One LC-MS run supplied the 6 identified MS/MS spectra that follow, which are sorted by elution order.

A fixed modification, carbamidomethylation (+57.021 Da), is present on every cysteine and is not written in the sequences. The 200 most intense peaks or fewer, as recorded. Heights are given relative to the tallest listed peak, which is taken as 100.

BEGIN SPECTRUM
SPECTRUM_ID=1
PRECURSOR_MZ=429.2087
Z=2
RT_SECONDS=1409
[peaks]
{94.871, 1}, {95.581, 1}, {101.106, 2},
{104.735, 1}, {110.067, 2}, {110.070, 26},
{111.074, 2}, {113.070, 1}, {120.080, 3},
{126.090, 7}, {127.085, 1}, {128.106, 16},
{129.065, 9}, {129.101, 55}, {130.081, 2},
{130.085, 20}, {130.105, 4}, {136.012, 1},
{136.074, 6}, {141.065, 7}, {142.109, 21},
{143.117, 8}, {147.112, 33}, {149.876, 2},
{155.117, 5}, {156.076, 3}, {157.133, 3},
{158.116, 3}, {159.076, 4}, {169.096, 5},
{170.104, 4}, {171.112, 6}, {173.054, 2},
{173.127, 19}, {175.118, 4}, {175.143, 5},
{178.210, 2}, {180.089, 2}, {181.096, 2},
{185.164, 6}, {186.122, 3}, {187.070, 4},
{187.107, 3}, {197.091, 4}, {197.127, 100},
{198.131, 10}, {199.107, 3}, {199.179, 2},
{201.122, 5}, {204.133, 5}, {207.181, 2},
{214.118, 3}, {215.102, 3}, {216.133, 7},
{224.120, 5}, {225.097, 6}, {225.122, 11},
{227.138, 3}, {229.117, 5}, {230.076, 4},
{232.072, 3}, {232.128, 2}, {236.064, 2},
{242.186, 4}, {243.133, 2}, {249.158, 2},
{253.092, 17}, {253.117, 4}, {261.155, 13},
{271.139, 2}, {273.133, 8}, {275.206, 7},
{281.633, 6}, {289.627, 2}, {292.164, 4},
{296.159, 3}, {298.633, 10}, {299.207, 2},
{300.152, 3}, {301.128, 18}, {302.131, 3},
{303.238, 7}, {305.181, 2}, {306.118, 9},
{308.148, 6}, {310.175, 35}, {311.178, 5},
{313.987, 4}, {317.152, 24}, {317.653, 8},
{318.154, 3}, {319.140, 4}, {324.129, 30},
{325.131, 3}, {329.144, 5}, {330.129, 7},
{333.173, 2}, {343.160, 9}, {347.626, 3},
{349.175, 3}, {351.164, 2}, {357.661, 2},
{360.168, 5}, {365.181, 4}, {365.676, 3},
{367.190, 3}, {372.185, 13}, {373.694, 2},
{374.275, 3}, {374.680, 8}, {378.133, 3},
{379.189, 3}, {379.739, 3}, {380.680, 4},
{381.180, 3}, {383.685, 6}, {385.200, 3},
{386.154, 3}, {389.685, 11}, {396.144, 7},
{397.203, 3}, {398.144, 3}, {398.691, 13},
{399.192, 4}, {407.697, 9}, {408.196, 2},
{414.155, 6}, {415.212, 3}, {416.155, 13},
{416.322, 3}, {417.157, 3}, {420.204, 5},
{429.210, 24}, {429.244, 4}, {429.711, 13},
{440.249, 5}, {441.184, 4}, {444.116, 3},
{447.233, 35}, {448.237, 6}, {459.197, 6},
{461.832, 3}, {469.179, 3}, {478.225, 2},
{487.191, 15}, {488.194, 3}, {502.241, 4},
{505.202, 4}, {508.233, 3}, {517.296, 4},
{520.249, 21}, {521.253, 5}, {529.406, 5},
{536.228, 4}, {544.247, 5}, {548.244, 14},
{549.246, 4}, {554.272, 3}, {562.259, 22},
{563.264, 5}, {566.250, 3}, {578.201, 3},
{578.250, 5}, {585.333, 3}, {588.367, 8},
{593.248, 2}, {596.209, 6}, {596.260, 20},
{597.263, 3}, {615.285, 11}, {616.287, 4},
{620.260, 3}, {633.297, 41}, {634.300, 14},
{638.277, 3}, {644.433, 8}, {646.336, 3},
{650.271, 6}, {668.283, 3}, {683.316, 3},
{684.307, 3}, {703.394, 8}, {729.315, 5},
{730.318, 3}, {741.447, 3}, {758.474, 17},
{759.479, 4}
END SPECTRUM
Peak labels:
m/z 101.106: immonium K
m/z 110.070: immonium H
m/z 111.074: immonium H isotope
m/z 129.101: y1-18
m/z 130.085: y1-17
m/z 130.105: y1-18 isotope
m/z 136.074: immonium Y
m/z 147.112: y1
m/z 197.127: a2
m/z 198.131: a2 isotope
m/z 225.122: b2
m/z 281.633: y4^2+
m/z 292.164: y2-18
m/z 296.159: b3
m/z 300.152: int. LAD
m/z 308.148: y5-18^2+
m/z 310.175: y2
m/z 311.178: y2 isotope
m/z 317.152: y5^2+
m/z 317.653: y5^2+ isotope
m/z 318.154: y5^2+ 2nd isotope
m/z 324.129: int. ADH
m/z 325.131: int. ADH isotope
m/z 365.181: y6-17^2+
m/z 373.694: y6^2+
m/z 416.155: int. DHY
m/z 417.157: int. DHY isotope
m/z 420.204: precursor-18^2+
m/z 429.210: precursor^2+
m/z 429.711: precursor^2+ isotope
m/z 447.233: y3
m/z 448.237: y3 isotope
m/z 487.191: int. ADHY
m/z 488.194: int. ADHY isotope
m/z 520.249: a5
m/z 521.253: a5 isotope
m/z 544.247: y4-18
m/z 548.244: b5
m/z 549.246: b5 isotope
m/z 562.259: y4
m/z 563.264: y4 isotope
m/z 615.285: y5-18
m/z 616.287: y5-18 isotope
m/z 633.297: y5
m/z 634.300: y5 isotope
Peptide call: (pyro)-QLADHYK [confident]
Precursor mass error: -5.9 ppm | Backbone bonds with an ion: 6 of 6 | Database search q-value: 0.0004 | Observed mass: 856.403 Da

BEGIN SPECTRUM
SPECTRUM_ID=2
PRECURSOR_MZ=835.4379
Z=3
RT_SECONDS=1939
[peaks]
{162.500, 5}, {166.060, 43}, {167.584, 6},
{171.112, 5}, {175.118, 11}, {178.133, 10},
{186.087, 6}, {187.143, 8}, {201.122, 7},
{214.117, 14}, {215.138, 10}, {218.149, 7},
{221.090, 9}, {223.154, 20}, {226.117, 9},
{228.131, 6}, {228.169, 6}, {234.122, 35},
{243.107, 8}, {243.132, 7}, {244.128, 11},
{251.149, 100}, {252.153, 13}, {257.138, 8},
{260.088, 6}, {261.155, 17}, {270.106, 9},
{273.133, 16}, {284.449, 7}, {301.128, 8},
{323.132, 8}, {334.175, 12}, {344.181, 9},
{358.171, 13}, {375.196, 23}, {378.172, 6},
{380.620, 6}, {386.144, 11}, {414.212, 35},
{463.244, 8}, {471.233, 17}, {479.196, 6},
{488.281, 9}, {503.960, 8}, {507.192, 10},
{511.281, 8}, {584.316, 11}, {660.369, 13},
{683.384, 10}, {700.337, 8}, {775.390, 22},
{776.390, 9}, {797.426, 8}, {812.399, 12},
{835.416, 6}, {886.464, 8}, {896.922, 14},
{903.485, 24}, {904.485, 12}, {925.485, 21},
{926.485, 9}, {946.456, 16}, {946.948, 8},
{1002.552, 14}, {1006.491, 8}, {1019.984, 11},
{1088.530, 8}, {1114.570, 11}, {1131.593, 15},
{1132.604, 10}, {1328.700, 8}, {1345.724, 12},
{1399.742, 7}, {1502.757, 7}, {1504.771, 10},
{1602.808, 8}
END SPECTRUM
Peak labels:
m/z 171.112: int. GI
m/z 186.087: int. NA
m/z 187.143: int. TL-28
m/z 214.117: int. VN
m/z 215.138: int. TL
m/z 221.090: int. YG
m/z 223.154: a2
m/z 228.131: int. IN
m/z 228.169: int. VK
m/z 243.107: int. NAG
m/z 243.132: int. LE
m/z 244.128: y2-17
m/z 251.149: b2
m/z 252.153: b2 isotope
m/z 261.155: y2
m/z 273.133: int. HY-28
m/z 301.128: int. HY
m/z 334.175: int. YGI
m/z 344.181: int. TLE
m/z 358.171: y3-17
m/z 375.196: y3
m/z 414.212: b3
m/z 463.244: b9^2+
m/z 471.233: b4
m/z 488.281: y4
m/z 584.316: b5
m/z 660.369: y6
m/z 683.384: b6
m/z 775.390: y7
m/z 776.390: y7 isotope
m/z 797.426: b7
m/z 886.464: y8-17
m/z 903.485: y8
m/z 904.485: y8 isotope
m/z 925.485: b9
m/z 926.485: b9 isotope
m/z 1002.552: y9
m/z 1114.570: y10-17
m/z 1131.593: y10
m/z 1132.604: y10 isotope
m/z 1328.700: y12-17
m/z 1345.724: y12
m/z 1399.742: y13-17
m/z 1502.757: b14
Peptide call: IHYGIVNAGYATLEVKDATINNK [confident]
Precursor mass error: -6.1 ppm | Backbone bonds with an ion: 16 of 22 | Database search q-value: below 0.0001 | Observed mass: 2503.292 Da

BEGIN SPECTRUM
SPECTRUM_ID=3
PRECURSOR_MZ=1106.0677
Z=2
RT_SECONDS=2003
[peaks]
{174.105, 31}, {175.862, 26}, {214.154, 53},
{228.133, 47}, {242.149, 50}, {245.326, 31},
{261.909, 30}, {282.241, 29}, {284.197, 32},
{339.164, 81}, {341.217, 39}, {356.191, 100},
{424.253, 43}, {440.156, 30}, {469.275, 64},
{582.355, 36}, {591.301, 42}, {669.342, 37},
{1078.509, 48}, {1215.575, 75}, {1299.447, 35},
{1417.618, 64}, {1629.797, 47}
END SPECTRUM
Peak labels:
m/z 214.154: a2
m/z 228.133: int. IN
m/z 242.149: b2
m/z 339.164: b3-17
m/z 341.217: int. INL
m/z 356.191: b3
m/z 469.275: b4
m/z 582.355: b5
m/z 591.301: y5
m/z 1078.509: y10
m/z 1215.575: y11
m/z 1417.618: y13
m/z 1629.797: y15
Peptide call: QINLIIVSDHGMADISNDKK [probable]
Precursor mass error: -7.1 ppm | Backbone bonds with an ion: 8 of 19 | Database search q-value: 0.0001 | Observed mass: 2210.121 Da

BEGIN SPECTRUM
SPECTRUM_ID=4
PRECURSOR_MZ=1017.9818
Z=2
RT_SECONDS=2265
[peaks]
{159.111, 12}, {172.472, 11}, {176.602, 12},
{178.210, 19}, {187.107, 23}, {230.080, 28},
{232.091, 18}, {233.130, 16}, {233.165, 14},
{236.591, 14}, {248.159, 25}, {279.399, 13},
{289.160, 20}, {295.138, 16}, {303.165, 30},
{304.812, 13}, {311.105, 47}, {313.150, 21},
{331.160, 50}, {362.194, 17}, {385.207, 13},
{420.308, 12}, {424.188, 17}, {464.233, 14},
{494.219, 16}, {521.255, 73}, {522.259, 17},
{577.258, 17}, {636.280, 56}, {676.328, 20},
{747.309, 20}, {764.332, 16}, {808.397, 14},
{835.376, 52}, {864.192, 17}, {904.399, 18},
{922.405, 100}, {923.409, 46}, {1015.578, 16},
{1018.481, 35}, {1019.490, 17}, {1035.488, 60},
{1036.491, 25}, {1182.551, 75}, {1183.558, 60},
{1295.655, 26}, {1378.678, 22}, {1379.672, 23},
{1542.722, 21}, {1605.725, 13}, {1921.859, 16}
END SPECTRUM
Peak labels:
m/z 159.111: a2
m/z 187.107: b2
m/z 232.091: int. SSG
m/z 248.159: y2
m/z 303.165: a4
m/z 311.105: int. YM(ox)
m/z 313.150: b4-18
m/z 331.160: b4
m/z 424.188: int. YM(ox)I
m/z 464.233: y4
m/z 521.255: y5
m/z 522.259: y5 isotope
m/z 636.280: y6
m/z 676.328: b7-64
m/z 747.309: y7-17
m/z 764.332: y7
m/z 835.376: y8
m/z 904.399: y9-18
m/z 922.405: y9
m/z 923.409: y9 isotope
m/z 1035.488: y10
m/z 1036.491: y10 isotope
m/z 1182.551: y11
m/z 1183.558: y11 isotope
m/z 1295.655: y12
m/z 1378.678: y13-64
m/z 1379.672: y13-64 isotope
m/z 1605.725: y14
Peptide call: VSSGVYM(ox)IFISAQDGSETK [confident]
Precursor mass error: -6.2 ppm | Backbone bonds with an ion: 13 of 18 | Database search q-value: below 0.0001 | Observed mass: 2033.949 Da

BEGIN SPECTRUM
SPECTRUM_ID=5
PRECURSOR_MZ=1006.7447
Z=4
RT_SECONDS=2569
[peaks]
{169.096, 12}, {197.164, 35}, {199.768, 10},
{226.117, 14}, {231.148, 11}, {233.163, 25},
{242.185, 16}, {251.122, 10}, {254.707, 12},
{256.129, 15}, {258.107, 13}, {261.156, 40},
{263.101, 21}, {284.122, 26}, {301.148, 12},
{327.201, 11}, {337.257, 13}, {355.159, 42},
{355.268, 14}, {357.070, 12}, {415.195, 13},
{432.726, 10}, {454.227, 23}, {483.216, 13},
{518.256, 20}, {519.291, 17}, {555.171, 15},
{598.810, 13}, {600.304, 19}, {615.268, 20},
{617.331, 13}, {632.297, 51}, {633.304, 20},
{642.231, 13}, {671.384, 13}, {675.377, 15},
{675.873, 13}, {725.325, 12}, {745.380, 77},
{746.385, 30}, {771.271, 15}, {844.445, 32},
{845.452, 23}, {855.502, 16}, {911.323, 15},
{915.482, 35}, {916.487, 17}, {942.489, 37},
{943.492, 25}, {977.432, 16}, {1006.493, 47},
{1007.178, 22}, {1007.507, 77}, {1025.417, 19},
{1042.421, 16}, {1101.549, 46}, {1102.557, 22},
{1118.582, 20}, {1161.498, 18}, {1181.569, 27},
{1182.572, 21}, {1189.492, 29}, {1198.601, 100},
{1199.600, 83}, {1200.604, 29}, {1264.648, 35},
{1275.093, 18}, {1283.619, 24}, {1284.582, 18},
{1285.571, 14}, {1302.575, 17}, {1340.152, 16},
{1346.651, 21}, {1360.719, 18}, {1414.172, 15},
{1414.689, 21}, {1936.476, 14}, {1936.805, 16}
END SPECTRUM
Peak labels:
m/z 242.185: b2
m/z 251.122: y4-17^2+
m/z 258.107: int. EQ
m/z 261.156: y2
m/z 263.101: int. FD
m/z 284.122: int. PGE
m/z 327.201: int. VLN
m/z 337.257: b3-18
m/z 355.159: int. PGEA
m/z 355.268: b3
m/z 454.227: int. PGEAV
m/z 518.256: y4
m/z 615.268: y5-17
m/z 632.297: y5
m/z 633.304: y5 isotope
m/z 745.380: y6
m/z 746.385: y6 isotope
m/z 844.445: y7
m/z 845.452: y7 isotope
m/z 855.502: b8
m/z 915.482: y8
m/z 916.487: y8 isotope
m/z 1101.549: y10
m/z 1102.557: y10 isotope
m/z 1181.569: y11-17
m/z 1182.572: y11-17 isotope
m/z 1198.601: y11
m/z 1199.600: y11 isotope
m/z 1200.604: y11 2nd isotope
m/z 1264.648: b11
m/z 1275.093: b24-17^2+
m/z 1283.619: b24^2+
m/z 1340.152: b25^2+
m/z 1360.719: b12-17
Peptide call: KILGEEGKFDFIFLGMGDDGHTASLFPGEAVLNEQNK [probable]
Precursor mass error: -5.6 ppm | Backbone bonds with an ion: 14 of 36 | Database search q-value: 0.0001 | Observed mass: 4022.950 Da

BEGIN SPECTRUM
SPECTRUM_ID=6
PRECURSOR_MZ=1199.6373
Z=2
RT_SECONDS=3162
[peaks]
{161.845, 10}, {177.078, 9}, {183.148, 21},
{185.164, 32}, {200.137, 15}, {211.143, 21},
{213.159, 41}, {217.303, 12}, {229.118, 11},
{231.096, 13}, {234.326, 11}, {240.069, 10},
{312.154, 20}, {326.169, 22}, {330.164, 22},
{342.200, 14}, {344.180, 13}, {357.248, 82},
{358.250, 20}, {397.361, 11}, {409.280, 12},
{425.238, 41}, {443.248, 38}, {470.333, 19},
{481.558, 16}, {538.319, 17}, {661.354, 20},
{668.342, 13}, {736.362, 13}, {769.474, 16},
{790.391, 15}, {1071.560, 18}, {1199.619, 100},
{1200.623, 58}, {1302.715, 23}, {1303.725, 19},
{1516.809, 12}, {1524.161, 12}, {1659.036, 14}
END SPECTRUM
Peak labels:
m/z 183.148: int. IP-28
m/z 185.164: a2
m/z 211.143: int. IP
m/z 213.159: b2
m/z 229.118: int. VE
m/z 231.096: int. ET
m/z 312.154: int. VET-18
m/z 326.169: int. ETL-18
m/z 330.164: int. VET
m/z 342.200: b3
m/z 344.180: int. ETL
m/z 357.248: y3
m/z 358.250: y3 isotope
m/z 425.238: b4-18
m/z 443.248: b4
m/z 470.333: y4
m/z 538.319: b5-18
m/z 769.474: y7
m/z 1302.715: y12
m/z 1303.725: y12 isotope
Peptide call: IVETLVDYYGFDTLGELIPIK [probable]
Precursor mass error: -5.0 ppm | Backbone bonds with an ion: 7 of 20 | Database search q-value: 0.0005 | Observed mass: 2397.260 Da

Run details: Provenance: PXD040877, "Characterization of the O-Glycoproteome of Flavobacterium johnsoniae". Organism: Flavobacterium johnsoniae UW101. Cells fractionated into membrane, soluble and culture fluid; SDS-PAGE, 12 gel bands excised, in-gel trypsin digestion; label-free LC-MS/MS on Orbitrap Fusion Lumos. Sample conditions: strain: UW101; material: soluble fraction; extract: SDS-PAGE gel bands, trypsin digest. The peptides come from proteins digested with trypsin. Mass spectrometer used: Orbitrap Fusion Lumos.